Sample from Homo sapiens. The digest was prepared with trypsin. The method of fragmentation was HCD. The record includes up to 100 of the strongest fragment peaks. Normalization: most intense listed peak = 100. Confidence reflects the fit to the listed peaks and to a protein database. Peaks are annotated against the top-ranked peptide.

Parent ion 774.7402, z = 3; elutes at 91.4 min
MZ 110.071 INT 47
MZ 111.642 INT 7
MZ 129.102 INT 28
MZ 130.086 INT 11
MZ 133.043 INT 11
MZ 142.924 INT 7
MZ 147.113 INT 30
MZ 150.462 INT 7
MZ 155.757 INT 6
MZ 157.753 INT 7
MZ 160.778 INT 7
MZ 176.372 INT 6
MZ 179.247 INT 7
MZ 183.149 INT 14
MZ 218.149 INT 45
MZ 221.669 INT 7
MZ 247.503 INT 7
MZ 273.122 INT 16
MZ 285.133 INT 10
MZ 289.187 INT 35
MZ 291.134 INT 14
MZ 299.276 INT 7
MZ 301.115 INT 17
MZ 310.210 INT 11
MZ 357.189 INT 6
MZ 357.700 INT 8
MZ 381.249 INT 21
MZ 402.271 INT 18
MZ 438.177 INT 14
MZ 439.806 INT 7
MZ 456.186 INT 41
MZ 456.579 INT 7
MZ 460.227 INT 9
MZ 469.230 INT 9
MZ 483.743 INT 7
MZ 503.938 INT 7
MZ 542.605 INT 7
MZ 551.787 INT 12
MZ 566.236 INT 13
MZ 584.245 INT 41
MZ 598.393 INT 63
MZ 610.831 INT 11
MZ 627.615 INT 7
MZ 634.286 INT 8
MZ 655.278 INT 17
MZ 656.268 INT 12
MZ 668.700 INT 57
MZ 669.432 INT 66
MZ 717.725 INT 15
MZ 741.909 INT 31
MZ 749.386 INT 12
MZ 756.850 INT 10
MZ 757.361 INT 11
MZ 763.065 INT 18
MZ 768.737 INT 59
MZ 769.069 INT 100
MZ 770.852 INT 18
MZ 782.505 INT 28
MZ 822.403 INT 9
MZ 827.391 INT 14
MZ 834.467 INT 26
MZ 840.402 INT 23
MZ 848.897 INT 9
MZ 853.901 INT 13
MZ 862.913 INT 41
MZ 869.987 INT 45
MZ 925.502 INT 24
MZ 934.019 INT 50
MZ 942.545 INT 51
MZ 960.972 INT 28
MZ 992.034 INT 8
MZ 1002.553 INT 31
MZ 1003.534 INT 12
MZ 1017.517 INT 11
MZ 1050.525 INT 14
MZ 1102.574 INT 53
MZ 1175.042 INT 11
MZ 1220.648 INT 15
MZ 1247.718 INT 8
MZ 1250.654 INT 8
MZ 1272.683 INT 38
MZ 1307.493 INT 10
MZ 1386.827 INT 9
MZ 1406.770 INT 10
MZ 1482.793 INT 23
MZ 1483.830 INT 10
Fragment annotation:
147.11	y1 +K
218.15	y2 +A
289.19	y3 +A
402.27	y4 +L
598.39	y6 +PV
669.43	y7 +A
782.51	y8 +I
942.55	y9 +C(cam)
1102.57	y10 +C(cam)
551.79	y10^2
1272.68	y12 +GL
1482.79	y14 +PI
741.91	y14^2
834.47	y16^2 +GK
869.99	y17^2 +A
934.02	y18^2 +Q
1002.55	y19^2 +H
668.70	y19^3
717.73	y20^3 +F
456.19	b3 +(ac)-EFH
584.25	b4 +Q
655.28	b5 +A
840.40	b7 +GK
469.23	b8^2 +P
1050.53	b9 +I
1220.65	b11 +GL
610.83	b11^2
770.85	b13^2 +C(cam)C(cam)
827.39	b14^2 +I
862.91	b15^2 +A
960.97	b17^2 +PV
1017.52	b18^2 +L
129.10	y1-18
130.09	y1-17
925.50	y9-17
301.12	b2-18
438.18	b3-18
566.24	b4-18
822.40	b7-18
460.23	b8-18^2
853.90	b15-18^2
291.13	a2
768.74	p-18^3
769.07	p-17^3
285.13	FH internal
310.21	PVL internal
381.25	PIGL internal
110.07	H immonium
133.04	C(cam) immonium
Putative IDs:
#1 (ac)-EFHQAGKPIGLC(cam)C(cam)IAPVLAAK (99%)
Modifications: acetylation on the N-terminus, carbamidomethylation on C12 and carbamidomethylation on C13
Formula: C104H168N28O28S2
Calculated mass: 2321.2024 Da
Precursor mass error: -1.6 ppm
Protein's organism: Homo sapiens